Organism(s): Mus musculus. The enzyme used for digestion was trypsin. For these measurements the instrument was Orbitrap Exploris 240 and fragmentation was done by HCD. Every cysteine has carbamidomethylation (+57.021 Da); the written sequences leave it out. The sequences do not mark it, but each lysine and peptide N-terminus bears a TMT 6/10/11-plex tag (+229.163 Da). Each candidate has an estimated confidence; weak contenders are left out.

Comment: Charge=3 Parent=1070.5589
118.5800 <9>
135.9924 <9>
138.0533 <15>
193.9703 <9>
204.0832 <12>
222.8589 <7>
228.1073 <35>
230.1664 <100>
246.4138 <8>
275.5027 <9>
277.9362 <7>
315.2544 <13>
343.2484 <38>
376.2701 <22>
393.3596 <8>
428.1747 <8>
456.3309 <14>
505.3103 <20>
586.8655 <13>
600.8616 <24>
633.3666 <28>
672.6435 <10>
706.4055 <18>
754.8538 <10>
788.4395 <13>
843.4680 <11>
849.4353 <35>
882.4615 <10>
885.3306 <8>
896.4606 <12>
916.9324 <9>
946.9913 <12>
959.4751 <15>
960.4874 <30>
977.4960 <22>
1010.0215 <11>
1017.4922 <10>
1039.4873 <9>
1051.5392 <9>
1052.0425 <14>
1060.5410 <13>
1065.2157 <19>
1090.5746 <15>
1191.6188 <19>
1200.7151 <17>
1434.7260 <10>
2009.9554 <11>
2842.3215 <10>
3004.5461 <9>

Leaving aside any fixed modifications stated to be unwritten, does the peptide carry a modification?
No reportable modification.

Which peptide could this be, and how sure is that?
ILGENSKPNYGCQVTIQSEQEK [99%]

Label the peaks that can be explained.
230.1664 = whole tag, 315.2544 = a1, 343.2484 = b1, 376.2701 = y1, 456.3309 = b2, 505.3103 = y2, 600.8616 = b7(2+), 633.3666 = y3, 706.4055 = b9(2+), 843.4680 = b6, 849.4353 = y5, 896.4606 = b12(2+), 959.4751 = y6-H2O, 960.4874 = b13(2+), 977.4960 = y6, 1010.0215 = b14(2+), 1051.5392 = b15-H2O(2+), 1052.0425 = b15-NH3(2+), 1060.5410 = b15(2+), 1090.5746 = y7, 1191.6188 = y8, 1200.7151 = b7, 2009.9554 = y15